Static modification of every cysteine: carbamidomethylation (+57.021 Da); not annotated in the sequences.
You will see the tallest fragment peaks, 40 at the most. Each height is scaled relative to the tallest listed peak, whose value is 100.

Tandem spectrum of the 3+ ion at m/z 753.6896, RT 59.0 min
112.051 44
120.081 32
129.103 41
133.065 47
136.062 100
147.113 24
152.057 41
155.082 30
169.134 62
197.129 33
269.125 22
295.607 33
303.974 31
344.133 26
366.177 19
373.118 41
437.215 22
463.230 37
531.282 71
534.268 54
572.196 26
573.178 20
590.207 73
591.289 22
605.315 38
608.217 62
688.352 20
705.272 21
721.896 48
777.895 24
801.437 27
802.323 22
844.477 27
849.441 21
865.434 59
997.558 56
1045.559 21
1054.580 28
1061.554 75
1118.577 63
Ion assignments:
129.103	y1-18
147.113	y1
269.125	int. PGN
366.177	int. PPGN
373.118	b3-17
437.215	int. PPGNA
463.230	int. PPPGN
531.282	y9^2
534.268	int. PPPGNA
590.207	b5-18
605.315	y5
608.217	b5
688.352	y6-64
705.272	b6
777.895	y15^2
801.437	y7-64
802.323	b7
865.434	y7
997.558	y9-64
1054.580	y10-64
1061.554	y9
1118.577	y10
Candidate: QM(+15.99)NMSPPPGNAGPVIM(+15.99)SLEEK
P(correct): 0.70
Competing matches: QMNM(+15.99)SPPPGNAGPVIM(+15.99)SLEEK (0.20)
Precursor neutral mass: 2258.047 Da

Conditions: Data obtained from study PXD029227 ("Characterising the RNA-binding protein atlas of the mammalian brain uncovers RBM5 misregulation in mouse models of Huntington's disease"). Species: Mus musculus. Peptides were generated by digestion with trypsin. The experiment used HCD for fragmentation.